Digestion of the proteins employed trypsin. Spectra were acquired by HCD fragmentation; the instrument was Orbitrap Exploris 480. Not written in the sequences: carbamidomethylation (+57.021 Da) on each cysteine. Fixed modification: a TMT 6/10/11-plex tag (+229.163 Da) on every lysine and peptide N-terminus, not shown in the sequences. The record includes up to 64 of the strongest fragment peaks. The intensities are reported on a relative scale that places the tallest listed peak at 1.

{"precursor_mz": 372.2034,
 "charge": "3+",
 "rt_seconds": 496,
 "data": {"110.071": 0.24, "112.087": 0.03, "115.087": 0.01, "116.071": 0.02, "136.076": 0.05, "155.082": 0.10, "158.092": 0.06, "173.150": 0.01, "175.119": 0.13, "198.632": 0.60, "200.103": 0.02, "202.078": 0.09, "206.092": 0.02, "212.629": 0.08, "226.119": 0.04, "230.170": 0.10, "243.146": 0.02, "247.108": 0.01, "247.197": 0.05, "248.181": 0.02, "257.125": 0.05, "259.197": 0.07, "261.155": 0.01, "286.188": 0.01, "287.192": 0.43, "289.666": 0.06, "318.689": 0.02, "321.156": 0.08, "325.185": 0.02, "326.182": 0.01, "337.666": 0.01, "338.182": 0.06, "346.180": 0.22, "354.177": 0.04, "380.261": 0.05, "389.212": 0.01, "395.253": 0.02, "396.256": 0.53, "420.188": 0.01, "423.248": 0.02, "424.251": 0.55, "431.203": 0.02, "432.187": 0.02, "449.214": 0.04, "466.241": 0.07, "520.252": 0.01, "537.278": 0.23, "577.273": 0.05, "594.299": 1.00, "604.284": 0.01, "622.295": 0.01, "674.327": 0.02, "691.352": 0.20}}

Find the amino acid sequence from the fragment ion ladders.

From precursor m/z 372.2034 and charge 3+, the neutral mass comes to 1113.588 Da.

Reading the y ions from the C-terminus, with water plus a proton (19.018) as the start:
y1 175.119: +156.101 = R
y2 338.182: +163.063 = Y
y3 466.241: +128.059 = Q
y4 537.278: +71.037 = A
y5 594.299: +57.021 = G
y6 691.352: +97.053 = P
Beyond the last y ion, up to the whole peptide (MH+): 423.24 = tentatively G + H, after taking off the terminal +229.16, order unknown

b series, N-terminal residue first, counted from a proton (1.007):
b1 287.192: +286.185 = G with the terminal +229.16
b2 424.251: +137.059 = H

The peptide GHPGAQYR is the match, with a theoretical mass of 1113.588 Da.

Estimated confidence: 0.99
Peak annotations: 594.299 y5, 424.251 b2, 396.256 a2, 287.192 b1, 110.071 imm H, 537.278 y4, 346.180 y6²⁺, 691.352 y6, 175.119 y1, 230.170 cleaved tag, 155.082 internal PG, 212.629 b2²⁺, 321.156 y2-NH3, 466.241 y3, 259.197 a1, 338.182 y2, 289.666 b4²⁺, 158.092 y1-NH3, 577.273 y5-NH3, 136.076 imm Y, 257.125 internal GAQ, 449.214 y3-NH3, 354.177 internal PGAQ, 226.119 internal PGA, 112.087 imm R-NH3, 674.327 y6-NH3, 325.185 b5²⁺, 200.103 internal AQ, 520.252 y4-NH3, 389.212 b6²⁺, 261.155 b3²⁺, 337.666 y6-NH3²⁺, 420.188 internal GAQY